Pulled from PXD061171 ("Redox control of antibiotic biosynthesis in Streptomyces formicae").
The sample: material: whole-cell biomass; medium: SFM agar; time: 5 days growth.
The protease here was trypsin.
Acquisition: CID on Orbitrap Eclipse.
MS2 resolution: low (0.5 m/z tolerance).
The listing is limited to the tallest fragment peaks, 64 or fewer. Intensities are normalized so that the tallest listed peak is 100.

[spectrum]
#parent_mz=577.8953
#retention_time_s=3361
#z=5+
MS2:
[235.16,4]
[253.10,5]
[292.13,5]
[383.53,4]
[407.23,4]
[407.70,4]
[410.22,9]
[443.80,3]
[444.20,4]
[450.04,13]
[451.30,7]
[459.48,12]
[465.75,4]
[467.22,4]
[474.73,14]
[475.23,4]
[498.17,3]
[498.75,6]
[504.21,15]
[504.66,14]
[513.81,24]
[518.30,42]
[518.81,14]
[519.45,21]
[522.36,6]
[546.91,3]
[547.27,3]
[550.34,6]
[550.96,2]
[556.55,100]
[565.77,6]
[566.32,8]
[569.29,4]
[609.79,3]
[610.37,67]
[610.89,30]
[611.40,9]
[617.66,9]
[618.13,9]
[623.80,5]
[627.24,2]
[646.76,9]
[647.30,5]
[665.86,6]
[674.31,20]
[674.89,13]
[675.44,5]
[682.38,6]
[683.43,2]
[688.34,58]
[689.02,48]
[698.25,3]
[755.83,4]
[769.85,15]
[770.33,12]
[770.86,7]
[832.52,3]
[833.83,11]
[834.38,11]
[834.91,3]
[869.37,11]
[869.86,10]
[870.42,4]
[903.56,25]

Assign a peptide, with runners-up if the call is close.
#1 (tmtpro)-HRVEFGESEYQAISEHC(cam)AK(tmtpro): confident

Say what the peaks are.
m/z 556.55: b11+++
m/z 610.37: y8++
m/z 688.34: b9++
m/z 518.30: y6++
m/z 513.81: b10+++
m/z 674.31: y9++
m/z 769.85: b10++
m/z 474.73: y5++
m/z 450.04: y9+++
m/z 459.48: b9+++
m/z 833.83: b11++
m/z 869.37: b12++
m/z 646.76: b14+++
m/z 410.22: y4++
m/z 451.30: y1
m/z 682.38: y3
m/z 522.36: y2
m/z 683.43: y3 M+1

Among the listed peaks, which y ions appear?
y1, y2, y3, y4, y5, y6, y8 and y9.

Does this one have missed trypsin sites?
1, C-terminal to R2.

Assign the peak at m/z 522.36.
m/z 522.36 is labelled y2, which refers to the last 2 residues (AK), charge 1+.

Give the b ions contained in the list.
b9, b10, b11, b12 and b14.